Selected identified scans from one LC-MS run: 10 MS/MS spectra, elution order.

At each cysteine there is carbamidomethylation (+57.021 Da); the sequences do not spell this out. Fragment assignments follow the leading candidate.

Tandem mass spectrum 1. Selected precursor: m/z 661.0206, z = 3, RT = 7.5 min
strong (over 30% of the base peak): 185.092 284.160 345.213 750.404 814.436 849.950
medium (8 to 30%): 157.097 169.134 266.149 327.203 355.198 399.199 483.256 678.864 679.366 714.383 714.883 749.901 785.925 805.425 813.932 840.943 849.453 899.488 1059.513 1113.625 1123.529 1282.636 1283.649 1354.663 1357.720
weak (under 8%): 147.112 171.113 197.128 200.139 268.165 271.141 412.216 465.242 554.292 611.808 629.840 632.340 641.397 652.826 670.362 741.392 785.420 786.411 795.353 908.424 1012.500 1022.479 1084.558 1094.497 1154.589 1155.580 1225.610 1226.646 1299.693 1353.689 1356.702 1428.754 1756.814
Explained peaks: y1+ at 147.112, y3+ at 345.213, y6+ at 641.397, y11+ at 1113.625, y13+ at 1299.693, y14++ at 678.864, y15++ at 714.383, y16++ at 749.901, y17++ at 785.420, y18++ at 813.932, y19++ at 849.453, b2+ at 185.092, b3+ at 284.160, b4+ at 355.198, b5+ at 412.216, b6+ at 483.256, b7+ at 554.292, y3-H2O+ at 327.203, y16-NH3++ at 741.392, y18-NH3++ at 805.425, y19-NH3++ at 840.943, b3-H2O+ at 266.149, b6-H2O+ at 465.242, a2+ at 157.097, int(PV-CO) at 169.134, int(VA) at 171.113, int(PV) at 197.128, int(AK) at 200.139, int(PVA) at 268.165, int(AGAA) at 271.141
Candidates, best first:
  SPVAGAAAGGEGSATRPAKPTK - 99%

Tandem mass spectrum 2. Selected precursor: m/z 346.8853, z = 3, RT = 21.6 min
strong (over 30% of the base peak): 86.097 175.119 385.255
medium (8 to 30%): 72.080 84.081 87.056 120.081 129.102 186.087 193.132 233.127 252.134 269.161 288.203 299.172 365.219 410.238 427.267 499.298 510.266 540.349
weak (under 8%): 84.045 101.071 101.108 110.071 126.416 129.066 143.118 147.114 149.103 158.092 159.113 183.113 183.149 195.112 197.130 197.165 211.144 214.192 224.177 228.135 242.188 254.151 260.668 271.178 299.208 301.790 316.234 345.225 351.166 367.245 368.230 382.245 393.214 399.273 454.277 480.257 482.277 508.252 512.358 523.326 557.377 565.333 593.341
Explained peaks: y1+ at 175.119, y2+ at 288.203, y3+ at 385.255, y3++ at 193.132, y4+ at 499.298, b2+ at 242.188, b3+ at 299.208, b4+ at 427.267, b5+ at 540.349, y1-NH3+ at 158.092, y2-NH3+ at 271.178, y3-H2O+ at 367.245, y3-NH3+ at 368.230, y4-NH3+ at 482.277, b2-H2O+ at 224.177, b4-NH3+ at 410.238, b5-NH3+ at 523.326, a1+ at 101.108, a2+ at 214.192, a4+ at 399.273, a5+ at 512.358, int(PL-CO) at 183.149, int(GQ) at 186.087, int(PL) at 211.144, int(LN) at 228.135, int(IGQ) at 299.172, Imm-Q-NH3 at 84.045, Imm-K-NH3 at 84.081, Imm-L/I at 86.097, Imm-N at 87.056, Imm-Q at 101.071
Candidates, best first:
  KIGQLNPLR - 99%

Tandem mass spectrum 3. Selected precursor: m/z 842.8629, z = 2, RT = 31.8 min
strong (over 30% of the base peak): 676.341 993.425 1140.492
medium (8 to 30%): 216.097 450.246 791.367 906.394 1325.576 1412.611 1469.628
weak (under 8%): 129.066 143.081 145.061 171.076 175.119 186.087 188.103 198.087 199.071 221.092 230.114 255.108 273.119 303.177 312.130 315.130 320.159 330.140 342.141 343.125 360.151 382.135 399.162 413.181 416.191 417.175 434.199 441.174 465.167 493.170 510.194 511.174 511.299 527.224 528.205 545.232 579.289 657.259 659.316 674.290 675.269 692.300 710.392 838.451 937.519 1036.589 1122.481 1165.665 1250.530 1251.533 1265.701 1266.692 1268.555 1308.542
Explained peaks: y1+ at 175.119, y2+ at 303.177, y3+ at 450.246, y4+ at 579.289, y5+ at 676.341, y6+ at 791.367, y7+ at 906.394, y8+ at 993.425, y9+ at 1140.492, y10+ at 1268.555, y11+ at 1325.576, y12+ at 1412.611, y13+ at 1469.628, b2+ at 216.097, b3+ at 273.119, b4+ at 360.151, b5+ at 417.175, b6+ at 545.232, b7+ at 692.300, y5-NH3+ at 659.316, y9-H2O+ at 1122.481, y10-NH3+ at 1251.533, y11-NH3+ at 1308.542, b2-H2O+ at 198.087, b2-NH3+ at 199.071, b3-H2O+ at 255.108, b4-H2O+ at 342.141, b4-NH3+ at 343.125, b5-H2O+ at 399.162, b6-H2O+ at 527.224, b6-NH3+ at 528.205, b7-H2O+ at 674.290, b7-NH3+ at 675.269, a2+ at 188.103, int(GS) at 145.061, int(GQ) at 186.087, int(GSGQ) at 330.140
Candidates, best first:
  NTGSGQFSDDPEFQR - 99%

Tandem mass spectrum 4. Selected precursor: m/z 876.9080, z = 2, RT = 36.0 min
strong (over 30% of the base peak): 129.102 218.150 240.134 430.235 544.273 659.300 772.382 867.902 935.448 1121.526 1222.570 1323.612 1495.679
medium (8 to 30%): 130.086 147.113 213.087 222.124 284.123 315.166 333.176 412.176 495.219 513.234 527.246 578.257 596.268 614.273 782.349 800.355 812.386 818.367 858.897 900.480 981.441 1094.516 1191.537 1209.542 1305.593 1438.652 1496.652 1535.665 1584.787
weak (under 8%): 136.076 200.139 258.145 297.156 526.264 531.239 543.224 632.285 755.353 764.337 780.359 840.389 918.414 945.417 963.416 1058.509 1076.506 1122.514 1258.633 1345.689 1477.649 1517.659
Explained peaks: y1+ at 147.113, y2+ at 218.150, y3+ at 333.176, y4+ at 430.235, y5+ at 544.273, y6+ at 659.300, y7+ at 772.382, y8+ at 935.448, y9+ at 1121.526, y10+ at 1222.570, y11+ at 1323.612, y12+ at 1438.652, y13+ at 1495.679, y14++ at 812.386, b2+ at 258.145, b3+ at 315.166, b5+ at 531.239, b6+ at 632.285, b7+ at 818.367, b8+ at 981.441, b9+ at 1094.516, b10+ at 1209.542, b13+ at 1535.665, y1-H2O+ at 129.102, y1-NH3+ at 130.086, y2-H2O+ at 200.139, y5-H2O+ at 526.264, y5-NH3+ at 527.246, y7-NH3+ at 755.353, y8-NH3+ at 918.414, y13-H2O+ at 1477.649, b2-H2O+ at 240.134, b3-H2O+ at 297.156, b5-H2O+ at 513.234, b6-H2O+ at 614.273, b7-H2O+ at 800.355, b8-H2O+ at 963.416, b9-H2O+ at 1076.506, b10-H2O+ at 1191.537, b10-H2O++ at 596.268, b13-H2O+ at 1517.659, parent-H2O++ at 867.902, int(PD) at 213.087, int(PDA) at 284.123, int(WYLD) at 578.257, Imm-Y at 136.076
Candidates, best first:
  EKGDTTWYLDNPDAK - 99%

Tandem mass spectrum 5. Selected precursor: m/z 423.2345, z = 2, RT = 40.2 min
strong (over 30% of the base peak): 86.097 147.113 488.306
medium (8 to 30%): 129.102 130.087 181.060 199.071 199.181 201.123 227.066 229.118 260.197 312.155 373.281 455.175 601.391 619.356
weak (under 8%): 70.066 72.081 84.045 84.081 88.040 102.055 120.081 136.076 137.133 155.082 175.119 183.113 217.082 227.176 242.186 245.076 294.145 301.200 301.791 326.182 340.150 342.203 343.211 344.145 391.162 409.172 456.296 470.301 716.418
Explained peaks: y1+ at 147.113, y2+ at 260.197, y3+ at 373.281, y4+ at 488.306, y5+ at 601.391, y5++ at 301.200, y6+ at 716.418, b2+ at 245.076, y1-H2O+ at 129.102, y1-NH3+ at 130.087, y2-H2O+ at 242.186, y4-H2O+ at 470.301, b2-H2O+ at 227.066, b3-H2O+ at 340.150, b4-H2O+ at 455.175, a1+ at 102.055, a2+ at 217.082, int(LL-CO) at 199.181, int(DI-CO) at 201.123, int(LL) at 227.176, int(DI) at 229.118, int(IDL) at 342.203, int(DID) at 344.145, Imm-E-H2O at 84.045, Imm-K-NH3 at 84.081, Imm-L/I at 86.097, Imm-D at 88.040
Candidates, best first:
  EDIDLLK - 99%

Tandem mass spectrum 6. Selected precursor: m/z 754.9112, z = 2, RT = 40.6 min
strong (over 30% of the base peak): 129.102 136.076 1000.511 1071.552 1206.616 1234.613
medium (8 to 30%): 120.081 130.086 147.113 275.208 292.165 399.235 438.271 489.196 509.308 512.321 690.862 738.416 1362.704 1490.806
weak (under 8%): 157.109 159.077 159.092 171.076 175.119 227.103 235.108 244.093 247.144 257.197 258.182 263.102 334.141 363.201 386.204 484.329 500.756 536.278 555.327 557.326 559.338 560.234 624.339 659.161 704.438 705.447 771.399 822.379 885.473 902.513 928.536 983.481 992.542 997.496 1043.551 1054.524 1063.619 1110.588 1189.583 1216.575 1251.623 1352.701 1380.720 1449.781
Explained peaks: y1+ at 147.113, y2+ at 275.208, y3+ at 438.271, y4+ at 509.308, y5+ at 624.339, y6+ at 771.399, y6++ at 386.204, y8+ at 997.496, y9+ at 1110.588, y11+ at 1352.701, b3+ at 399.235, b4+ at 512.321, b6+ at 738.416, b7+ at 885.473, b8+ at 1000.511, b8++ at 500.756, b9+ at 1071.552, b9++ at 536.278, b10+ at 1234.613, b11+ at 1362.704, y1-H2O+ at 129.102, y1-NH3+ at 130.086, y2-H2O+ at 257.197, y2-NH3+ at 258.182, b8-NH3+ at 983.481, b9-NH3+ at 1054.524, a9+ at 1043.551, a10+ at 1206.616, int(PE) at 227.103, int(AY) at 235.108, int(FD) at 263.102, int(YK) at 292.165, int(FDA) at 334.141, int(AYK) at 363.201, int(PEFD) at 489.196, int(PEFDA) at 560.234, Imm-F at 120.081, Imm-Y at 136.076
Candidates, best first:
  RIELPEFDAYKK - 99%

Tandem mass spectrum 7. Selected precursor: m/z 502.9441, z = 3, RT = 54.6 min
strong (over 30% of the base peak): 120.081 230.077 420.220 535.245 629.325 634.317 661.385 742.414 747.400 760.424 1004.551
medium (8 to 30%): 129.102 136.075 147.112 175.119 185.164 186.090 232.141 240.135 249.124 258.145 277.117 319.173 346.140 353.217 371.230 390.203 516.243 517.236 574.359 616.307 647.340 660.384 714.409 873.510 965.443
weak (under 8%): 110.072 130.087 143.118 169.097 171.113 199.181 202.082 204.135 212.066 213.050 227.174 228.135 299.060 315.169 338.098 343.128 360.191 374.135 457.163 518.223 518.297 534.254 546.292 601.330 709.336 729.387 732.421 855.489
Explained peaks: y1+ at 175.119, y2+ at 232.141, y3+ at 319.173, y4+ at 420.220, y5+ at 535.245, y6+ at 634.317, y7+ at 747.400, b2+ at 258.145, b4+ at 534.254, b5+ at 647.340, b6+ at 760.424, b7+ at 873.510, y5-NH3+ at 518.223, y6-H2O+ at 616.307, y7-H2O+ at 729.387, b2-H2O+ at 240.135, b4-H2O+ at 516.243, b5-H2O+ at 629.325, b5-H2O++ at 315.169, b6-H2O+ at 742.414, int(II-CO) at 199.181, int(II) at 227.174, int(FE-CO) at 249.124, int(FE) at 277.117, int(FEI) at 390.203, int(KFEI) at 518.297, Imm-F at 120.081
Candidates, best first:
  EKFEIIIVDTSGR - 99%

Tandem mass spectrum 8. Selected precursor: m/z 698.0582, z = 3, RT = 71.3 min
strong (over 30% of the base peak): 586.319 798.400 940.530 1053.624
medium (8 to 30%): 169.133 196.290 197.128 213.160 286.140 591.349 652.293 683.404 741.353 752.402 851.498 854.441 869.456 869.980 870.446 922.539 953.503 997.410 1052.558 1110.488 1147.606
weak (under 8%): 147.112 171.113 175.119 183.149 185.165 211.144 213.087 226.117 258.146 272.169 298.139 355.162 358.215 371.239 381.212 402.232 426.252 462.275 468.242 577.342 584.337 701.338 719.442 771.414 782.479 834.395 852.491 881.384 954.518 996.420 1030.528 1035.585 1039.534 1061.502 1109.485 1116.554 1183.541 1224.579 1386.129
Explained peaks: y1+ at 147.112, y6+ at 586.319, y7+ at 701.338, y8+ at 798.400, y11+ at 1039.534, b6+ at 584.337, b7+ at 683.404, b8+ at 782.479, b10+ at 940.530, b11+ at 1053.624, b9-H2O+ at 851.498, b9-NH3+ at 852.491, b9-H2O++ at 426.252, b10-H2O+ at 922.539, int(VA) at 171.113, int(LV-CO) at 185.165, int(PD) at 213.087, int(LV) at 213.160, int(LDG) at 286.140, int(PEA) at 298.139, int(AAPD) at 355.162
Candidates, best first:
  KLDGVAVVSALVAAPDPEAAAK - 90%

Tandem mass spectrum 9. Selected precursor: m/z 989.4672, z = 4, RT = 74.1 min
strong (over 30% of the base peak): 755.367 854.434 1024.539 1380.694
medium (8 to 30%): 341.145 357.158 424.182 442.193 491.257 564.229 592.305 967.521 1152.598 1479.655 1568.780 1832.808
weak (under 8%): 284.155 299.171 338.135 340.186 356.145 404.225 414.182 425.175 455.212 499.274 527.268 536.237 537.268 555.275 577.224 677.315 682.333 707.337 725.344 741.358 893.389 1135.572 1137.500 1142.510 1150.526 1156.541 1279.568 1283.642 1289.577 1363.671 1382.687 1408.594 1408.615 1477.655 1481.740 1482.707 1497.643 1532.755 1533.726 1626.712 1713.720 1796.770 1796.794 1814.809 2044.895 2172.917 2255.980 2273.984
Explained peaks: y3+ at 404.225, y4+ at 491.257, y5+ at 592.305, y6+ at 755.367, y7+ at 854.434, y8+ at 967.521, y9+ at 1024.539, y10+ at 1152.598, y11+ at 1283.642, y12+ at 1380.694, y13+ at 1481.740, y14+ at 1568.780, b3+ at 356.145, b16+ at 1832.808, b20+ at 2273.984, b20++ at 1137.500, y10-NH3+ at 1135.572, y12-NH3+ at 1363.671, y12-NH3++ at 682.333, b3-H2O+ at 338.135, b5-H2O+ at 564.229, b6-H2O+ at 677.315, b8-H2O+ at 893.389, b10-H2O+ at 1150.526, b11-H2O+ at 1279.568, b12-H2O+ at 1408.615, b13-H2O+ at 1479.655, b14-H2O+ at 1626.712, b16-H2O+ at 1814.809, b20-H2O+ at 2255.980, int(QGL) at 299.171, int(PEL) at 340.186, int(PNE) at 341.145, int(PMQ) at 357.158, int(PMQG) at 414.182, int(TPNE) at 442.193, int(PELD) at 455.212, int(PMQGL) at 527.268, int(PNETI) at 555.275
Candidates, best first:
  EPEPELDTKEEEAFSTPNETISTPMQGLVYTSTQR - 99%

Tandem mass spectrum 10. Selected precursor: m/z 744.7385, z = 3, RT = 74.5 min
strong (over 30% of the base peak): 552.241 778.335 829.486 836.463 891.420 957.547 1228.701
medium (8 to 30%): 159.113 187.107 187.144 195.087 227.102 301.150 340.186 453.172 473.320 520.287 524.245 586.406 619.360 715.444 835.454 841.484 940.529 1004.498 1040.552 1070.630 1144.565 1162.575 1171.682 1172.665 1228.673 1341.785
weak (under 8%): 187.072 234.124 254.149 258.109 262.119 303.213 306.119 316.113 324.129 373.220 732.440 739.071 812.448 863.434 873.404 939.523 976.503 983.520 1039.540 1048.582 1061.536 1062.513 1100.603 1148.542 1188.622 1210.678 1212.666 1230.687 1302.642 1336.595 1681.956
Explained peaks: y2+ at 303.213, y4+ at 473.320, y5+ at 586.406, y6+ at 715.444, y7+ at 829.486, y8+ at 957.547, y9+ at 1070.630, y10+ at 1171.682, y11+ at 1228.701, y12+ at 1341.785, b2+ at 195.087, b3+ at 324.129, b4+ at 453.172, b5+ at 552.241, b7+ at 778.335, b8+ at 891.420, b9+ at 1004.498, b11+ at 1162.575, y8-NH3+ at 940.529, b3-H2O+ at 306.119, b8-H2O+ at 873.404, b11-H2O+ at 1144.565, a5+ at 524.245, int(PE) at 227.102, int(GEE) at 316.113, int(PEL) at 340.186
Candidates, best first:
  HGEEVPELLGTIQNELGIRK - 99%
Probable co-eluting peptide: ADAVVNATGVGMGDDELVFPTR, 3+, precursor 745.36. Ions: b2+ at 187.072, b3+ at 258.109, y3+ at 373.220, y4+ at 520.287, y5+ at 619.360, y6+ at 732.440, y8+ at 976.503

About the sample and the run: The origin of the sample is Sordaria macrospora. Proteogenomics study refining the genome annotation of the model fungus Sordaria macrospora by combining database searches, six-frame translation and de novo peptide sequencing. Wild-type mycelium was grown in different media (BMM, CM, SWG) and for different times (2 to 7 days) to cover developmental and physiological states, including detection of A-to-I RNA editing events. Proteolysis was carried out with trypsin.